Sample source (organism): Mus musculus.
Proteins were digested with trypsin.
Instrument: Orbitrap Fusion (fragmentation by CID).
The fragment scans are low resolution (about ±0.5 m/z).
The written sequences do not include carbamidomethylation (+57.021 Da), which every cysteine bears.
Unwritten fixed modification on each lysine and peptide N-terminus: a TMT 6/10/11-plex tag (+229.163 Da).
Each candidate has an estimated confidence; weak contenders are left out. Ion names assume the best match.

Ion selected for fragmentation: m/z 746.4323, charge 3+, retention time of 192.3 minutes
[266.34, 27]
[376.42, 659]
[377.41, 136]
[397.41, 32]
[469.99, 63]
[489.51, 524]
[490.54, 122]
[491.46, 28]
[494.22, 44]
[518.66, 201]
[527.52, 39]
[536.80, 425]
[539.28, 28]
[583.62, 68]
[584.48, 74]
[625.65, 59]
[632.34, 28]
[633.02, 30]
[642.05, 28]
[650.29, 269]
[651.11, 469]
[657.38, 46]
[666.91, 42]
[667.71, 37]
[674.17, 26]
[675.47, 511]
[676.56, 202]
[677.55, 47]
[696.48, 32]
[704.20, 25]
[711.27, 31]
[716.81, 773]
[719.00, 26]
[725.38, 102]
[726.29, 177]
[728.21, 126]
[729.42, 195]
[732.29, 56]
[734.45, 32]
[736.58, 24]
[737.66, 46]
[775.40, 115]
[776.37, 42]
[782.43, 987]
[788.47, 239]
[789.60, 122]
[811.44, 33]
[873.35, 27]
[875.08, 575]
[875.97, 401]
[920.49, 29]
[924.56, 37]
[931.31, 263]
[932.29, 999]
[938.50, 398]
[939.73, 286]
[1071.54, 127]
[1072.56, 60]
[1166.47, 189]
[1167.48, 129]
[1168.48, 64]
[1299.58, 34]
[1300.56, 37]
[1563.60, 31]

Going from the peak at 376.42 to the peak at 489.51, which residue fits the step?
Between the peaks lies a gap of 113.09, matching leucine or isoleucine (L/I), for which the residue mass is 113.08.

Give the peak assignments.
376.42,y1
489.51,y2
675.47,y3
788.47,y4
1071.54,y7
536.80,y7++
1299.58,y9
650.29,y9++
775.40,b5
938.50,b6
518.66,b7++
1166.47,b8
632.34,b9++
725.38,b11++
875.08,b13++
931.31,b14++
657.38,y3-H2O
920.49,b6-H2O
666.91,b10-H2O++
377.41,y1 isotope
490.54,y2 isotope
676.56,y3 isotope
776.37,b5 isotope
789.60,y4 isotope
1072.56,y7 isotope
1167.48,b8 isotope

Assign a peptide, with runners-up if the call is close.
VVFEAYPMPSVLWLK
Est. probability: 99%

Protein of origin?
Platelet-derived growth factor receptor beta (Pdgfrb, P05622), residues 337 to 351.

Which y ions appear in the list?
y1, y2, y3, y4, y7 and y9.